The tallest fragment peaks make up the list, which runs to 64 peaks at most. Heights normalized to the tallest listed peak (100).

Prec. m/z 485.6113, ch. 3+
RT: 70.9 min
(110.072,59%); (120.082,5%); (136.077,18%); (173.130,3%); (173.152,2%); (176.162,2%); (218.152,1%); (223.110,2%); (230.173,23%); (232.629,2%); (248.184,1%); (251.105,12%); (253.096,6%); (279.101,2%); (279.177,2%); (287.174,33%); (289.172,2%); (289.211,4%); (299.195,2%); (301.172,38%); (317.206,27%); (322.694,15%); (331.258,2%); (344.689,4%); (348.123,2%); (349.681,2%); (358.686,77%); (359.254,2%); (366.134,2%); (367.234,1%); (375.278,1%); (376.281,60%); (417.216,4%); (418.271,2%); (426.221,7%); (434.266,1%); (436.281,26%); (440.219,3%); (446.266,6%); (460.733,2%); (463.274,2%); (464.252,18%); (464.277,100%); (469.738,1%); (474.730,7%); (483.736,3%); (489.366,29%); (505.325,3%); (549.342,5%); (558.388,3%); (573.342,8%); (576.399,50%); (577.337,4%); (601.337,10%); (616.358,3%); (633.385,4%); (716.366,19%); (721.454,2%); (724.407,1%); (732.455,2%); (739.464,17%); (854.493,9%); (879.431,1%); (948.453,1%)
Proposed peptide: (tmt)-SFHDYSIK(tmt)
Probability: 99%
Other possibilities: -
PTMs: a TMT 6/10/11-plex tag on the N-terminus and a TMT 6/10/11-plex tag on K8 | Molecular formula: C62[13C]8H105N13[15N]2O18 | Monoisotopic mass: 1453.7971 Da | Precursor mass error: +10.3 ppm | Explained intensity: 82% | Protein match: ATP-dependent endonuclease of the OLD family-like protein (Dhaf_0640, B8FV59) | Residues: 188-195 | Organism: Desulfitobacterium hafniense | Neutral mass: 1453.812 Da
Peaks accounted for: b2 = 464.277; b4++ = 358.686; y1 = 376.281; imm H = 110.072; y3 = 576.399; b3++ = 301.172; y2 = 489.366; b1 = 317.206; a2 = 436.281; whole tag = 230.173; b4 = 716.366; imm Y = 136.077; y4 = 739.464; int YS = 251.105; b3 = 601.337; y5 = 854.493; a3 = 573.342; b6-H2O++ = 474.730; b2-H2O = 446.266; int HD = 253.096; imm F = 120.082; a1 = 289.211; b6++ = 483.736; b5++ = 440.219; y3-H2O = 558.388; b4-H2O++ = 349.681; int DY = 279.101; int DYS-H2O = 348.123; int DYS = 366.134; y1-NH3 = 359.254; y4-H2O = 721.454; int YS-CO = 223.110; b6-H2O = 948.453; b5 = 879.431

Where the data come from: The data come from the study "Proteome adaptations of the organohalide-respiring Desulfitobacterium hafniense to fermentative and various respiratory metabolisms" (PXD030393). Sample: Desulfitobacterium hafniense DCB-2. Conditions of this sample: strain: DCB-2; material: cells; extract: OFF-Gel peptide fraction; fraction: 09. Peptides were produced with trypsin as the protease. Spectra were acquired by HCD fragmentation; the instrument was Orbitrap Fusion Lumos.